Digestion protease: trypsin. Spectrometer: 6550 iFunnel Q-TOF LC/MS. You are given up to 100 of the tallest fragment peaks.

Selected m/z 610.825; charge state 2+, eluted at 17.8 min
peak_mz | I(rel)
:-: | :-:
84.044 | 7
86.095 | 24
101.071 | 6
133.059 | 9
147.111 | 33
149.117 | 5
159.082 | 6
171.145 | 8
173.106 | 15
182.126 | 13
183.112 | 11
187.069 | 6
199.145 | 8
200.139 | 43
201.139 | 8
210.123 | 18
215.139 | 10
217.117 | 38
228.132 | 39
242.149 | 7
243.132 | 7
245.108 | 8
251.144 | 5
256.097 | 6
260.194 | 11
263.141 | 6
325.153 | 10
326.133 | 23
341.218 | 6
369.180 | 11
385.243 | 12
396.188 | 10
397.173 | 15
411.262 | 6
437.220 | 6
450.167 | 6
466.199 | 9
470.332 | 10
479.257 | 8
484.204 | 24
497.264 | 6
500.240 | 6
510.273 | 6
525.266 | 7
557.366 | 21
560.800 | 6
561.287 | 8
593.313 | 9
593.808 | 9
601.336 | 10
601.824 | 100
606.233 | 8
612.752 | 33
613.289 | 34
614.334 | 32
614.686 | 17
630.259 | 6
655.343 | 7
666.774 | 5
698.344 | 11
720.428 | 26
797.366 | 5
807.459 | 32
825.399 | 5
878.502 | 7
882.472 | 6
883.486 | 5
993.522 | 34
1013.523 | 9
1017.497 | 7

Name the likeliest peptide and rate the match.
QVDASYSPIIK (very strong, 99%)

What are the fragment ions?
84.04 = imm. Q-NH3 | 86.10 = imm. L/I | 101.07 = a1 | 147.11 = y1 | 187.07 = int. DA | 200.14 = a2 | 210.12 = b2-H2O | 228.13 = b2 | 260.19 = y2 | 325.15 = b3-H2O | 326.13 = b3-NH3 | 396.19 = b4-H2O | 397.17 = b4-NH3 | 411.26 = int. SPII | 470.33 = y4 | 484.20 = b5-NH3 | 497.26 = y9 2+ | 557.37 = y5 | 601.82 = prec-H2O 2+ | 720.43 = y6 | 807.46 = y7 | 878.50 = y8 | 993.52 = y9

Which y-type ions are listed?
y1, y2, y4, y5, y6, y7, y8 and y9.